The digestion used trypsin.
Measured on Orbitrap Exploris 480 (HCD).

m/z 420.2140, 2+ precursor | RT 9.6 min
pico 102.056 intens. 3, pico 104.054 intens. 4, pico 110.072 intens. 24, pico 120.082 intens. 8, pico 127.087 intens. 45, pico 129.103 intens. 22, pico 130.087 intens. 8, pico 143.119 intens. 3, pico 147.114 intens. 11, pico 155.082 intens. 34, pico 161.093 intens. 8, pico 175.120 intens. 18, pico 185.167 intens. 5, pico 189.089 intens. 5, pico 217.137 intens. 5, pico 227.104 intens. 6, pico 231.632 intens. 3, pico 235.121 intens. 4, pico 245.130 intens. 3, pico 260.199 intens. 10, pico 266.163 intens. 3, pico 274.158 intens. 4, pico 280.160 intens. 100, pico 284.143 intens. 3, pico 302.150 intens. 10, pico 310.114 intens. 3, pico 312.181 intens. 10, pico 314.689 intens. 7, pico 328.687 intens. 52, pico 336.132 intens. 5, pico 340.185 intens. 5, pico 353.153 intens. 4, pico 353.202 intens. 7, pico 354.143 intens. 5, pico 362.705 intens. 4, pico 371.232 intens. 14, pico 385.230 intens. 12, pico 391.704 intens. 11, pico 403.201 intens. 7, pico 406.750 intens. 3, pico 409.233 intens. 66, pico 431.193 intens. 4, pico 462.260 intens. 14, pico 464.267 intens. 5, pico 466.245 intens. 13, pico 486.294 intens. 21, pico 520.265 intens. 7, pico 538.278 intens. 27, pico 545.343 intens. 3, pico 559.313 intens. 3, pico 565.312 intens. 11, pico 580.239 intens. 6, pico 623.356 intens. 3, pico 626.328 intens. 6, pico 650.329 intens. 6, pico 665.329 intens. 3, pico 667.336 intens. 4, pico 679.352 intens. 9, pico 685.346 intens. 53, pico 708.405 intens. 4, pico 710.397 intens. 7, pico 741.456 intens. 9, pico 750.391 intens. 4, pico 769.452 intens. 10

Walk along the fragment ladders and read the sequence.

Taking the precursor at m/z 420.2140 with its charge of 2+, we get a neutral mass of 838.413 Da.

y-ion series, C-terminus onward, starting at 19.018 (water plus a proton):
y1 175.120: +156.102 = R
y2 312.181: +137.061 = H
y3 409.233: +97.052 = P
y4 538.278: +129.045 = E
y5 685.346: +147.068 = F
From the final y ion to the full peptide (MH+): 154.07 = a gap that may be G + P (this step gives no order)

Starting from a proton (1.007), the b series reads from the N-terminus:
b2 155.082: +154.075 = a gap that may be G + P (this step gives no order)
b3 302.150: +147.068 = F
b4 431.193: +129.043 = E
The gap from the last b ion to the whole peptide (MH+, less water) is 390.22, which corresponds to a gap, left open

These steps get as far as (154.075 Da)FEPHR, leaving the gaps open.

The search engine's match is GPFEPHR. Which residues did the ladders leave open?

154.075 Da is GP, whose residues add up to 154.074.
Peptide mass: 838.409 Da (calculated).

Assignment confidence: 0.99
Peak assignments: 102.056 E immonium; 110.072 H immonium; 120.082 F immonium; 127.087 a2; 155.082 b2; 175.120 y1; 217.137 internal-PF-CO; 227.104 internal-EP; 235.121 internal-PH; 245.130 internal-PF; 274.158 a3; 284.143 b3-H2O; 302.150 b3; 312.181 y2; 391.704 y6^2; 403.201 a4; 409.233 y3; 431.193 b4; 520.265 y4-H2O; 538.278 y4; 667.336 y5-H2O; 685.346 y5